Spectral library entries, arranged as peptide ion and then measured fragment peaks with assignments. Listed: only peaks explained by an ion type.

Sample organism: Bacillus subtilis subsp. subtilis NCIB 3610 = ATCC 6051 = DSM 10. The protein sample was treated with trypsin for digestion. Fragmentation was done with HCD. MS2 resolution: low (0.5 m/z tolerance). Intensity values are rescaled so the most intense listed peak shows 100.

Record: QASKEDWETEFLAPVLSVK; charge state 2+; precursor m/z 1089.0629
1) 1081.0 <100> <precursor-NH3++>
2) 642.3 <63> <y6>
3) 643.3 <27> <y6 13C>
4) 333.3 <23> <y3>
5) 713.4 <22> <y7>
6) 446.2 <20> <y4>
7) 527.2 <14> <b5-NH3>
8) 397.2 <11> <b4-H2O>
9) 826.5 <9> <y8>
10) 989.9 <8> <y17++>
11) 246.2 <8> <y2>
12) 447.2 <8> <y4 13C>
13) 973.5 <7> <y9>
14) 544.2 <7> <b5>
15) 659.1 <6> <b6>
16) 1102.5 <6> <y10>
17) 641.2 <6> <b6-H2O>
18) 957.3 <5> <b8-NH3>
19) 1187.4 <4> <b10-NH3>
20) 415.3 <4> <b4>
21) 1188.3 <3> <b10-NH3 13C>
22) 526.2 <3> <b5-H2O>
23) 428.3 <3> <y4-H2O>
24) 660.1 <3> <b6 13C>
25) 269.2 <3> <b3-H2O>
26) 1058.4 <2> <b9-NH3>
27) 845.2 <2> <b7>
Conf.: very high

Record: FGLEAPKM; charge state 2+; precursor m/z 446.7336
1) 375.2 <100> <y3>
2) 745.3 <74> <y7>
3) 205.1 <37> <b2>
4) 575.1 <34> <y5>
5) 376.2 <29> <y3 13C>
6) 688.5 <29> <y6>
7) 278.1 <21> <y2>
8) 557.2 <17> <y5-H2O>
9) 746.3 <16> <y7 13C>
10) 318.1 <11> <b3>
11) 419.1 <10> <a4>
12) 300.2 <10> <b3-H2O>
13) 261.1 <9> <y2-NH3>
14) 576.2 <7> <y5 13C>
15) 290.1 <3> <a3>
16) 518.3 <3> <b5>
Conf.: very high

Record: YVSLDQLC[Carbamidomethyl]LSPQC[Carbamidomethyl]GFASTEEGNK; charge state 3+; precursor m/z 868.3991
1) 235.2 <100> <a2>
2) 835.3 <94> <y8>
3) 764.2 <83> <y7>
4) 1039.5 <82> <y10>
5) 1199.4 <69> <y11>
6) 712.5 <65> <y13++>
7) 318.1 <63> <y3>
8) 447.1 <55> <y4>
9) 765.2 <50> <y7 13C>
10) 1040.6 <50> <y10 13C>
11) 263.1 <48> <b2>
12) 756.7 <46> <y14++>
13) 836.3 <44> <y8 13C>
14) 677.2 <41> <y6>
15) 576.2 <37> <y5>
16) 445.1 <33> <b4-H2O>
17) 982.4 <32> <y9>
18) 688.2 <26> <b6-H2O>
19) 261.1 <23> <y2>
20) 678.1 <23> <y6 13C>
21) 429.2 <23> <y4-H2O>
22) 448.1 <23> <y4 13C>
23) 819.3 <22> <b7>
Conf.: very high